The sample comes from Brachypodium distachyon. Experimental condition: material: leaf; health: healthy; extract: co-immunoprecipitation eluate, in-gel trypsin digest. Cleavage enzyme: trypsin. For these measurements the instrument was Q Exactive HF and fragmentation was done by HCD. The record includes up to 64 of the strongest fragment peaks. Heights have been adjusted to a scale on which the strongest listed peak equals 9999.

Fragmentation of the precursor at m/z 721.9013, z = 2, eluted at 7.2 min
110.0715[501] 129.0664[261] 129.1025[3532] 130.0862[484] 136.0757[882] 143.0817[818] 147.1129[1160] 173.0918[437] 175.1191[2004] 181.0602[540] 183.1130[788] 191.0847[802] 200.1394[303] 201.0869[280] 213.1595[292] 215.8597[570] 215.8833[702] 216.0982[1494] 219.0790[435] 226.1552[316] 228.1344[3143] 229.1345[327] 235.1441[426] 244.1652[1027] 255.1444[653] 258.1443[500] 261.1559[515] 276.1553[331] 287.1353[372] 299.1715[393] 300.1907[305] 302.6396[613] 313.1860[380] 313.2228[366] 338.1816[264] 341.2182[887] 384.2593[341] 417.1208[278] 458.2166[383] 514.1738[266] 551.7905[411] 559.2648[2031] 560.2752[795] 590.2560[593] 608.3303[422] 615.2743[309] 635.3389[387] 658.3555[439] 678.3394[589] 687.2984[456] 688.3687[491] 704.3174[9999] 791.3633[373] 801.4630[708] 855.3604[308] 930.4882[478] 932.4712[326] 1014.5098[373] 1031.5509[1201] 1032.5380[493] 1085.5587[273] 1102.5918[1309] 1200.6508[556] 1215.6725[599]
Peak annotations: 147.1129 y1 +K, 261.1559 y2 +N, 560.2752 y5 +NNA, 688.3687 y6 +K, 801.4630 y7 +L, 930.4882 y8 +E, 1031.5509 y9 +T, 1102.5918 y10 +A, 551.7905 y10++, 1215.6725 y11 +L, 608.3303 y11++, 129.0664 b2 +GA, 228.1344 b3 +V, 341.2182 b4 +L, 129.1025 y1-H2O, 130.0862 y1-NH3, 1014.5098 y9-NH3, 1085.5587 y10-NH3, 200.1394 a3, 313.2228 a4
Shortlist: {"GAVLATELKNNANK": "99%"}
Elemental formula: C61H107N19O21
Calculated monoisotopic mass: 1441.7889 Da
Matched intensity: 34%
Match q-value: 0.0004
From protein: Eukaryotic translation initiation factor 3 subunit D (LOC100829584, I1HGC4)
Organism: Brachypodium distachyon